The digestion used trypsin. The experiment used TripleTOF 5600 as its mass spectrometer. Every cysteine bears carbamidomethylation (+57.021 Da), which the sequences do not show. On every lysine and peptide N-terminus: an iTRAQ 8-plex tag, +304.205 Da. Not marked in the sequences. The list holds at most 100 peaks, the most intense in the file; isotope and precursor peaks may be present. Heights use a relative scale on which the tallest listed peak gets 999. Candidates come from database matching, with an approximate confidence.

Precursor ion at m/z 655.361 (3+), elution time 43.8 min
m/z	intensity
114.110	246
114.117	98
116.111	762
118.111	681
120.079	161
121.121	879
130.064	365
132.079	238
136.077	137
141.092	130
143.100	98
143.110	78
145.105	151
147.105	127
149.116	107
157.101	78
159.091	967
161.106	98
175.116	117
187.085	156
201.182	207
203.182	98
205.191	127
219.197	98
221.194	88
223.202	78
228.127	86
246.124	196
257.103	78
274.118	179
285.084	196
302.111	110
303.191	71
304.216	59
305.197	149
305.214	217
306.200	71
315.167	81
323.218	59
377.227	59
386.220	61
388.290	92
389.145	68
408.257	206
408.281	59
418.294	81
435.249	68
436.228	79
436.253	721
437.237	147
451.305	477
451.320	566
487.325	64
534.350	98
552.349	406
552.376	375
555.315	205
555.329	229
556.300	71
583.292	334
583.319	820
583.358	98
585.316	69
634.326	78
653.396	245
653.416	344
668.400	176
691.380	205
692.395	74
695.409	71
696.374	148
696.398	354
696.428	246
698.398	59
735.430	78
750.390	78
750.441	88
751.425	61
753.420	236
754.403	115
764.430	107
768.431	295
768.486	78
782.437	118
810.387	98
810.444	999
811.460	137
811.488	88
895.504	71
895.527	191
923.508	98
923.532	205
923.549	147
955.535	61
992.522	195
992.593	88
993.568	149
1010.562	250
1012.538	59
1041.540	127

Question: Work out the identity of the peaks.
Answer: tag reporter = 114.110 | tag reporter = 114.117 | tag reporter = 116.111 | tag reporter = 118.111 | tag reporter = 121.121 | imm(W) = 159.091 | internal SW-CO = 246.124 | internal SW = 274.118 | internal WD = 302.111 | internal GGLS = 315.167 | internal SWD = 389.145 | a1 = 408.257 | b1 = 436.253 | y1 = 451.320 | y2-H2O = 534.350 | y2 = 552.376 | a2 = 555.329 | b2 = 583.319 | y3 = 653.416 | a3 = 668.400 | y10²⁺ = 691.380 | b3 = 696.398 | b4-H2O = 735.430 | y4-H2O = 750.441 | y4-NH3 = 751.425 | b4 = 753.420 | y4 = 768.431 | b5 = 810.444 | b6 = 923.532 | b7 = 1010.562 | y6 = 1041.540

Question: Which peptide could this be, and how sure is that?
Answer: MFIGGLSWDTTK [confident]